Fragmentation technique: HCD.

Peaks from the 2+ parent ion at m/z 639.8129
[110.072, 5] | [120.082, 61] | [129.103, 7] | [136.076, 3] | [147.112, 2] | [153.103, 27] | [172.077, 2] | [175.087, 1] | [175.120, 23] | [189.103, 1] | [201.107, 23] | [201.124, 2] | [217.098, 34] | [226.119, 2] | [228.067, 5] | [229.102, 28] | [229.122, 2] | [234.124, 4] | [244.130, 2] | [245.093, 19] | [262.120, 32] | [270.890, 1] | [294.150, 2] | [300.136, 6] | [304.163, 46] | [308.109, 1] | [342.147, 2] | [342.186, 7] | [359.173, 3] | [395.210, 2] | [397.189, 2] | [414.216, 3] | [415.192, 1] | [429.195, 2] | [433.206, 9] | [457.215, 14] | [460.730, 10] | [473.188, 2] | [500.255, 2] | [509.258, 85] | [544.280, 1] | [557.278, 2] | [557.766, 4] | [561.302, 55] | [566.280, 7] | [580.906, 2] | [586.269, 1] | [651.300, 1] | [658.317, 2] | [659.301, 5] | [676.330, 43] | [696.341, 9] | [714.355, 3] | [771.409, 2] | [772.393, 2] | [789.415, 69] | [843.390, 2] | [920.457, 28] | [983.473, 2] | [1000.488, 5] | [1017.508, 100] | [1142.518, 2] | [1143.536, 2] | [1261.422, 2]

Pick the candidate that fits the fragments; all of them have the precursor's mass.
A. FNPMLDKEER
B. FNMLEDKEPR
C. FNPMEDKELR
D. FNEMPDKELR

Final answer: A, FNPMLDKEER. A count of matched b and y ions gives 14 for A, 5 for B, 10 for C and 5 for D.

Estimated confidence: very strong, 99%
Fragment ions: 1017.508 [y8], 509.258 [y8++], 789.415 [y6], 120.082 [imm F], 561.302 [y4], 304.163 [y2], 676.330 [y5], 262.120 [b2], 229.102 [int(PM)], 920.457 [y7], 175.120 [y1], 201.107 [int(PM-CO)], 245.093 [b2-NH3], 457.215 [int(PMLD)], 460.730 [y7++], 433.206 [y3], 566.280 [y9++], 342.186 [int(PML)], 1000.488 [y8-NH3], 659.301 [y5-NH3], 234.124 [a2], 557.766 [y9-NH3++], 359.173 [b3], 714.355 [int(PMLDKE)], 473.188 [b4-NH3], 395.210 [y6++], 772.393 [y6-NH3], 500.255 [y8-H2O++], 658.317 [y5-H2O], 771.409 [y6-H2O], 342.147 [b3-NH3], 557.278 [y9-H2O++], 244.130 [int(DK)], 415.192 [y3-H2O], 544.280 [y4-NH3], 586.269 [b5-NH3]